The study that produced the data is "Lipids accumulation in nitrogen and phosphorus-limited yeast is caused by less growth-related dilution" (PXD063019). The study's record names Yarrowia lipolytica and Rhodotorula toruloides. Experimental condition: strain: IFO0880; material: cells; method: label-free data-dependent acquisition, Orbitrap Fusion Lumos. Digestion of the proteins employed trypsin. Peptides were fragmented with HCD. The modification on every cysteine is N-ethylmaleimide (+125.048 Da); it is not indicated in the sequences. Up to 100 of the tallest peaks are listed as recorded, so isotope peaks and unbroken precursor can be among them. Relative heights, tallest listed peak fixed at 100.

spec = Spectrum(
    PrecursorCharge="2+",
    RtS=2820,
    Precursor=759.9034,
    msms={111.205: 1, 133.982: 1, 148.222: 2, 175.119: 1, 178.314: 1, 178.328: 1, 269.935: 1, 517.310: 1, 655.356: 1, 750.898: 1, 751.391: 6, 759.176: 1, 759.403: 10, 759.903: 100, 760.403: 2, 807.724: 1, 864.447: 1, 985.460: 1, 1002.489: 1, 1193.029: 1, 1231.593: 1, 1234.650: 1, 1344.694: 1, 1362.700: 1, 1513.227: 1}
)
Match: RQQLEAFETQLR
Chance of being right: 0.99
Modifications: none; Calculated mass: 1517.7950 Da; Precursor error: -1.8 ppm; Cleavages seen: 6 of 11; Precursor neutral mass: 1517.792 Da; Order taken from the database: Q3-E5, A6-E8, T9-Q10
Fragment matches: 175.119 y1; 517.310 y4; 655.356 b5; 750.898 parent-18^2+; 751.391 parent-17^2+; 759.903 parent^2+; 760.403 parent^2+ 13C; 864.447 y7; 985.460 b8-17; 1002.489 b8; 1231.593 b10; 1234.650 y10; 1344.694 b11; 1362.700 y11